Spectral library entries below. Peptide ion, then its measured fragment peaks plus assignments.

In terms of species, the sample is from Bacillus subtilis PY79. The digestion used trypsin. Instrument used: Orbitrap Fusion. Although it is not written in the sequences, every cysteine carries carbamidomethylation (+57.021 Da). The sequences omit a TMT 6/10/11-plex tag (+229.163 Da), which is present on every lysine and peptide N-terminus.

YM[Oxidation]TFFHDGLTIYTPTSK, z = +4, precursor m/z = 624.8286
110.072 267 immonium H
120.081 140 immonium F
136.076 413 immonium Y
171.113 77 internal-GL
175.120 34
176.160 36
178.234 64
199.108 37 internal-TP
230.171 315 tag ion
248.181 173
259.267 821
275.126 35
343.255 39
365.240 91 a1
376.277 303 y1
414.293 47
463.309 412 y2
477.324 33
489.362 32
504.762 49
506.237 31
513.766 47
541.346 36
546.347 35 y3-18
564.357 430 y3
574.341 185
577.320 35 b3-64
593.317 30
603.336 37
641.316 33 b3
643.400 35 y4-18
661.410 723 y4
672.409 32
680.342 47
707.843 48
708.371 46
724.389 115 b4-64
788.387 149 b4
843.458 48
861.531 34
871.456 250 b5-64
935.456 317 b5
974.617 67
1008.511 59 b6-64
1044.505 169
1072.512 294 b6
1090.528 84
1090.593 51
1123.544 104 b7-64
1180.565 203 b8-64
1187.542 158 b7
1244.564 457 b8
1265.660 86
1293.645 102 b9-64
1311.643 132
1329.655 182 a9
1357.648 299 b9
1376.686 548
1422.676 133
1440.685 999 b10-18
1458.695 122 b10
1525.765 51
1553.768 75 b11-18
1714.915 63
Match confidence: very high, 99%